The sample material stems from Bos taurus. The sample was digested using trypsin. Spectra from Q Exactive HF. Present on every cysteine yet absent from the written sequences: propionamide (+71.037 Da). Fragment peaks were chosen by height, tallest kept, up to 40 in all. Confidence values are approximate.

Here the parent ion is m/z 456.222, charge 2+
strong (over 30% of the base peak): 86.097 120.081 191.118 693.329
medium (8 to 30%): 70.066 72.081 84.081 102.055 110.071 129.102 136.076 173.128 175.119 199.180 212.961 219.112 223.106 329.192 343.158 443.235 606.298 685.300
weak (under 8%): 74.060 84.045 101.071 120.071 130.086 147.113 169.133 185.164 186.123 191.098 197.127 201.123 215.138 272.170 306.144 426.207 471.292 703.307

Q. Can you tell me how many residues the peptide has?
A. Length: 8 residues.

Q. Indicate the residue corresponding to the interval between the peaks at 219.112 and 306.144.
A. The step is 87.032; serine (S) has residue mass 87.032 and matches it.

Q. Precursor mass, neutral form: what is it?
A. Taking the proton mass 1.00728 off the m/z and then multiplying by 2 gives 910.429 Da.

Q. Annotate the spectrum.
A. y1 (175.12), y2 (272.17), y3 (329.19), y4 (443.24), y5 (606.30), y6 (693.33), b2 (219.11), b3 (306.14), y4-NH3 (426.21), a2 (191.12), Imm-P (70.07), Imm-F (120.08), Imm-Y (136.08)

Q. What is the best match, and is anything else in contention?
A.
1. AFSYNGPR - 99%

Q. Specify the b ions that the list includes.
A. b2 and b3.

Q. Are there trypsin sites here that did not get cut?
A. The peptide contains none.